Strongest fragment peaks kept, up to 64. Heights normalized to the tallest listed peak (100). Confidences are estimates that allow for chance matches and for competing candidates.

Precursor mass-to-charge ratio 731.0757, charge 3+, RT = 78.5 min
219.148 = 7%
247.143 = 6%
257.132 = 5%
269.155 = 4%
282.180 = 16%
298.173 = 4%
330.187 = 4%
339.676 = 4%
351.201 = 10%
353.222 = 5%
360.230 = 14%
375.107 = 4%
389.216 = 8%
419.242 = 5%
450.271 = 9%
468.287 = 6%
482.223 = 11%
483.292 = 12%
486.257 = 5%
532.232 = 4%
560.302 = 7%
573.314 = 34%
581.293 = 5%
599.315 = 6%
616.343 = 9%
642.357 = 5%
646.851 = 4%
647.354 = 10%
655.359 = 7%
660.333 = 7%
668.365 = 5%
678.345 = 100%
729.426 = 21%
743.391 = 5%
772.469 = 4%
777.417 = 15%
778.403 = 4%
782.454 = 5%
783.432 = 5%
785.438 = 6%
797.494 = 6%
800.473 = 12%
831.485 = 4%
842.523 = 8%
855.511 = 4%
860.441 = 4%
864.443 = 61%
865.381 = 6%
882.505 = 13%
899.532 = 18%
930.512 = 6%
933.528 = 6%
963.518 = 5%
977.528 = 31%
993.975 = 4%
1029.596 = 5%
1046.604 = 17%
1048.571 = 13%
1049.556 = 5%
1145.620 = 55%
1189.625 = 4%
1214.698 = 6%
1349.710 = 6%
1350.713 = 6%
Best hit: FVLAANLLGFPAISVPVGYDK
ID confidence: very high
Modified residues: none; Molecular formula: C106H163N23O27; Calculated monoisotopic mass: 2190.2089 Da; Mass error: -1.6 ppm; Backbone bonds with an ion: 14 of 20; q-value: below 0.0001; Measured neutral mass: 2190.205 Da; Order not fixed by the main ion series: F1-V2, A4-N6, G18-K21
Fragment matches: a2 at 219.15, b2 at 247.14, PAI internal at 282.18, y6++ at 339.68, b3 at 360.23, y7++ at 389.22, y4 at 482.22, y11++ at 573.31, y5 at 581.29, b6-NH3 at 599.32, b6 at 616.34, y12++ at 646.85, y6-H2O at 660.33, y6 at 678.35, b7 at 729.43, y7 at 777.42, b8 at 842.52, y8 at 864.44, b9-NH3 at 882.51, b9 at 899.53, y9 at 977.53, b10-NH3 at 1029.60, b10 at 1046.60, y10 at 1048.57, y11 at 1145.62, b12 at 1214.70, y13 at 1349.71, y13 M+1 at 1350.71

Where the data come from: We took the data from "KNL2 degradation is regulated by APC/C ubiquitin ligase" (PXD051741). The sample was sourced from Arabidopsis thaliana. The sample: extract: IgG bead affinity purification, in-gel tryptic digest. Digestion protease: trypsin. What were the spectra measured on? maXis.